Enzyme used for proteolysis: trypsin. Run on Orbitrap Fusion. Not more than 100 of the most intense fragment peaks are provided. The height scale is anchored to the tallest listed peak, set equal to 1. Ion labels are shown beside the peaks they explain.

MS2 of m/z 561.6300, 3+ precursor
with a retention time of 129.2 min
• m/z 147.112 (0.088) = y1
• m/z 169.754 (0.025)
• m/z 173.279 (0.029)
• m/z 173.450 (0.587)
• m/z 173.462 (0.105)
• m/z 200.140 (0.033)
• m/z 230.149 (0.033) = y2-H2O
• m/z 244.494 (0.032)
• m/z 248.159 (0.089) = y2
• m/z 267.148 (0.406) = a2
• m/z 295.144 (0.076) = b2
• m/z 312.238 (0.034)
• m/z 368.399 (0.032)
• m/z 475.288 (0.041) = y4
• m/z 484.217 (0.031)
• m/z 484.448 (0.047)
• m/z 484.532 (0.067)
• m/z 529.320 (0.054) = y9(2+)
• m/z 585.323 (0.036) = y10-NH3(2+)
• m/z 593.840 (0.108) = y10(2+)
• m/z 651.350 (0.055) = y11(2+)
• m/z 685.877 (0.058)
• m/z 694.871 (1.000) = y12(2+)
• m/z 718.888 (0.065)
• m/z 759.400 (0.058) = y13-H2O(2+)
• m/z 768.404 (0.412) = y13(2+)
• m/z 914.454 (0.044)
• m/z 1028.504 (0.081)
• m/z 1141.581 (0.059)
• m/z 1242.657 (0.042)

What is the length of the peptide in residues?
It has 14 residues.

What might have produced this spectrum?
FFSDEIRALENLTK
Confidence: firm
Not ruled out: nothing close

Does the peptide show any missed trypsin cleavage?
The missed-cleavage count is 1, with no cut after R7.

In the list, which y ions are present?
y1, y2, y4, y9, y10, y11, y12 and y13.